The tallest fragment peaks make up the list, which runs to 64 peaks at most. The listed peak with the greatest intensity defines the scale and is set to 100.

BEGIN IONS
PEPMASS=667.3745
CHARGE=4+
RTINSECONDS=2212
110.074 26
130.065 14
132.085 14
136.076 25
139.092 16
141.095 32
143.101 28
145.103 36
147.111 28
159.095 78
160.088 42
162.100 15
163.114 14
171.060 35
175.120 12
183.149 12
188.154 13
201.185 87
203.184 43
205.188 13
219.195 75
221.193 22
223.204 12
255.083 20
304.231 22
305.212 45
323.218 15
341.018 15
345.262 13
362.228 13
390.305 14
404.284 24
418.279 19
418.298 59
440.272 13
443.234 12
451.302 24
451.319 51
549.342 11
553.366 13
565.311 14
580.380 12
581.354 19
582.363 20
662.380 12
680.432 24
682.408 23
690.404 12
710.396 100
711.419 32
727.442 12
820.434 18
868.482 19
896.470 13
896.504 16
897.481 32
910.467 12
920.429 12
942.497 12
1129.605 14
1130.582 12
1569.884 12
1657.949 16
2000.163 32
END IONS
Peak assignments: immonium Y = 136.076, immonium W = 159.095, tag ion = 305.212, a1 = 390.305, b1 = 418.298, y1 = 451.319, a2 = 553.366, b2 = 581.354, y4 = 680.432, a3 = 682.408, b3 = 710.396, a4 = 868.482, b4 = 896.470, y6 = 910.467, y10 = 1657.949
Possible identities:
  [iTRAQ8plex]-LYEWISIDK[iTRAQ8plex]DDTGAK[iTRAQ8plex] - 0.99
PTMs: an iTRAQ 8-plex tag on the N-terminus, an iTRAQ 8-plex tag on K9 and an iTRAQ 8-plex tag on K15; Calculated monoisotopic mass: 2665.4731 Da; Mass error: -1.6 ppm; Intensity explained: 32%; Backbone bonds with an ion: 8 of 14; Neutral mass: 2665.469 Da; Order not shown by the fragments: S6-K9, T12-A14

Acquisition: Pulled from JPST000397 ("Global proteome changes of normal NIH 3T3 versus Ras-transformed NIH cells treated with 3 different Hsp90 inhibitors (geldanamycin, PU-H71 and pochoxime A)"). In terms of species, the sample is from Mus musculus. Recorded for this sample: material: cultured fibroblast cells; time: 24 h treatment; medium: DMEM with 10% fetal bovine serum; mixed in run: normal NIH-3T3 and Ras-transformed NIH-3T3 cells treated with vehicle (DMSO), geldanamycin, PU-H71 or pochoxime A. Proteolysis was carried out with trypsin. For these measurements the instrument was TripleTOF 5600.